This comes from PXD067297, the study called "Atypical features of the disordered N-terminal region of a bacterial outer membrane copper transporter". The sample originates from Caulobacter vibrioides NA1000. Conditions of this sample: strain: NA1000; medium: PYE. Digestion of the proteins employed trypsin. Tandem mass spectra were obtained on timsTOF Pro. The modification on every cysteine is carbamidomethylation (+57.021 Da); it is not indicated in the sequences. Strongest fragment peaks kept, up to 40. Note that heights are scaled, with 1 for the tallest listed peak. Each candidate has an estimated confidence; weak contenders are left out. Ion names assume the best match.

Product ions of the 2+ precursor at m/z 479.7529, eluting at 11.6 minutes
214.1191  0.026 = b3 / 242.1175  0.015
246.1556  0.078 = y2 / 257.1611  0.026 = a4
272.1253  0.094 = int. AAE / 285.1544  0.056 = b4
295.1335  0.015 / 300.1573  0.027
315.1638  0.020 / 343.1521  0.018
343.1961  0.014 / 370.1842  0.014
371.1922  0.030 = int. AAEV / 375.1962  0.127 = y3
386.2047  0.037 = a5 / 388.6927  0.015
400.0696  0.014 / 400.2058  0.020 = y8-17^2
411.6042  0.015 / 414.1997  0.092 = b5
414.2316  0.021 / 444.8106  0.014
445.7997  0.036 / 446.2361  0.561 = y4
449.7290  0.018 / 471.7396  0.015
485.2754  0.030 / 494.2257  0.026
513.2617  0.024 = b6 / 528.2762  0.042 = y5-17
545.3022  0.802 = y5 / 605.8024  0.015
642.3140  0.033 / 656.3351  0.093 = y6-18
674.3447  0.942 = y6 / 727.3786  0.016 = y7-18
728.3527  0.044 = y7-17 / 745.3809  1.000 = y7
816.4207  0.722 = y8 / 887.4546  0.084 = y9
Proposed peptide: AAAAEVAEAR, probability 0.99
Mods: none | Chemical formula: C39H67N13O15 | Calculated monoisotopic mass: 957.4880 Da | Residues the ladder does not order: A9-R10